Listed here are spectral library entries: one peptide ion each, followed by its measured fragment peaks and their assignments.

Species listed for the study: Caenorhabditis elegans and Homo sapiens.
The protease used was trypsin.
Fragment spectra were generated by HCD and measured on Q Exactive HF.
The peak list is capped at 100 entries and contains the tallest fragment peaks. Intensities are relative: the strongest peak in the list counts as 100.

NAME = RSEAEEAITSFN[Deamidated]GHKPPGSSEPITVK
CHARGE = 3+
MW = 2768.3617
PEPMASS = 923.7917
mass | height % | ion
195.09 | 9 | internal-GH
246.18 | 9 | y2
266.16 | 11 | internal-HK
282.12 | 5 | 
294.18 | 5 | 
303.63 | 8 | 
303.67 | 5 | 
310.11 | 4 | internal-N[Deamidated]GH
323.18 | 8 | internal-GHK
347.23 | 15 | y3
373.19 | 3 | b3
438.21 | 10 | internal-N[Deamidated]GHK
544.23 | 3 | 
555.24 | 13 | internal-PPGSSE
556.31 | 5 | y11++
557.37 | 15 | y5
573.26 | 4 | b5
683.33 | 3 | 
702.31 | 6 | b6
717.39 | 4 | y14++
742.83 | 4 | 
751.85 | 5 | 
756.32 | 3 | b7-NH3
765.37 | 7 | 
765.84 | 4 | b14++
766.34 | 6 | b14++ isotope
770.69 | 4 | 
773.34 | 14 | b7
775.39 | 3 | 
812.37 | 3 | 
820.89 | 5 | b15-H2O++
821.40 | 6 | 
829.89 | 44 | b15++
836.40 | 5 | 
848.42 | 6 | 
858.43 | 3 | a8
878.41 | 4 | b16++
886.42 | 13 | b8
917.49 | 9 | y9
917.80 | 6 | precursor-H2O+++
918.12 | 7 | precursor-NH3+++
918.47 | 6 | 
918.78 | 3 | 
965.49 | 6 | 
983.50 | 4 | 
987.48 | 7 | b9
988.47 | 3 | 
1014.54 | 11 | y10
1074.50 | 7 | b10
1075.52 | 4 | 
1093.58 | 8 | y11-H2O
1098.53 | 3 | 
1107.01 | 6 | b21++
1107.50 | 10 | b21++ isotope
1111.60 | 100 | y11
1123.55 | 3 | 
1193.58 | 7 | a11
1221.56 | 14 | b11
1239.65 | 10 | 
1240.67 | 4 | 
1254.09 | 3 | b24-NH3++
1319.59 | 5 | b12-NH3
1320.62 | 4 | 
1336.59 | 37 | b12
1393.61 | 16 | b13
1502.68 | 4 | a14
1530.68 | 5 | b14
1641.76 | 4 | b15-NH3
1658.77 | 12 | b15
2014.10 | 3 | 
Conf.: 99%

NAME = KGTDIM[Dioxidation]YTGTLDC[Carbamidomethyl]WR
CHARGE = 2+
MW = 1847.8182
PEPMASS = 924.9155
mass | height % | ion
129.10 | 35 | 
136.08 | 7 | imm. Y
147.11 | 19 | 
162.48 | 7 | 
175.12 | 18 | y1
176.20 | 6 | 
186.12 | 7 | b2
191.12 | 8 | 
201.09 | 8 | 
201.12 | 7 | 
216.13 | 8 | 
223.31 | 9 | 
223.33 | 8 | 
234.14 | 26 | 
276.13 | 10 | 
299.08 | 6 | 
303.63 | 12 | 
303.67 | 14 | 
310.34 | 7 | 
347.23 | 27 | 
356.15 | 7 | 
360.09 | 10 | 
402.20 | 16 | b4
413.11 | 59 | 
428.28 | 10 | 
431.12 | 100 | 
494.30 | 14 | 
521.23 | 20 | y3
550.19 | 10 | 
578.19 | 61 | 
691.28 | 10 | 
907.40 | 22 | y7
916.41 | 9 | precursor-NH3++
1171.52 | 11 | y9
1328.60 | 11 | b12
1334.55 | 20 | y10
1335.57 | 14 | 
1447.62 | 12 | y11
1550.14 | 11 | 
1562.64 | 9 | y12
1721.75 | 9 | 
1722.71 | 9 | 
Conf.: 90%